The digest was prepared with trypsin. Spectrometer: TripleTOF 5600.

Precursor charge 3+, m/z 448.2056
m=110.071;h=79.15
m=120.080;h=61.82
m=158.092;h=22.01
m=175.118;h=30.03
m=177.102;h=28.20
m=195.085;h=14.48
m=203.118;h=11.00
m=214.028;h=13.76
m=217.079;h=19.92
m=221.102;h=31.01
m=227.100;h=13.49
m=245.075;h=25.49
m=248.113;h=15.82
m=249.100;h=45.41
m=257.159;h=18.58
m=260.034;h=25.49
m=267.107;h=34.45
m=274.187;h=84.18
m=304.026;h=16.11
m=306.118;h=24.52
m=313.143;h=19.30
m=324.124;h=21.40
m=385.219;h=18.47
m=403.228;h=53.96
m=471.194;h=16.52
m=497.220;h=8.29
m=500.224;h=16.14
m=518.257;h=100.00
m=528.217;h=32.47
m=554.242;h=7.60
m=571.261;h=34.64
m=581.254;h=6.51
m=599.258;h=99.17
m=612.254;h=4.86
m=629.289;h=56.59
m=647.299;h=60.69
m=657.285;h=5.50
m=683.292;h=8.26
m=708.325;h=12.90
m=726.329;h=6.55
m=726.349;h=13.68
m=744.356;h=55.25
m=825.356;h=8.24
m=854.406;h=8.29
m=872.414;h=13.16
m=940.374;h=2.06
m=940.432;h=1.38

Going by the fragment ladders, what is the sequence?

The 3+ precursor at m/z 448.2056 corresponds to a neutral mass of 1341.595 Da.

y series read C-terminus first; origin at water plus a proton (19.018):
y1 175.118: +156.100 = R
y2 274.187: +99.069 = V
y3 403.228: +129.041 = E
y4 518.257: +115.029 = D
y5 647.299: +129.042 = E
y6 744.356: +97.057 = P
y ion 872.414: +128.058 = possibly Q, or A + G (order not shown)
Spacing between the final y ion and MH+: 470.19 = a gap, not read here

b series, N-terminal end first, starting from the mass of a proton (1.007):
b ion 471.194: +470.187 = a gap, not read here
b ion 528.217: +57.023 = G
b ion 599.258: +71.041 = A
b ion 825.356: +226.098 = possibly E + P (order not shown)
b ion 940.374: +115.018 = D
Gap from the last b ion to MH+ - H2O: 384.22 = a gap, not read here

Result: (470.187 Da)GAPEDEVR, incomplete where a mass is shown.

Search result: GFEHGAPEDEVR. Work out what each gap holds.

Gap 470.187 -> GFEH (470.191)
Peptide mass: 1341.595 Da (calculated).

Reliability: very high, 99%
Peaks accounted for:
immonium H	110.07
immonium F	120.08
y1-17	158.09
y1	175.12
a2	177.10
b4-18^2	227.10
int. ED	245.08
int. EH-18	249.10
y2-17	257.16
int. EH	267.11
y2	274.19
y3-18	385.22
y3	403.23
b4	471.19
a5	500.22
y4	518.26
b5	528.22
a6	571.26
b6-18	581.25
b6	599.26
y5-18	629.29
y5	647.30
y6-18	726.35
y6	744.36
b8	825.36
y8-18	854.41
y8	872.41
b9	940.37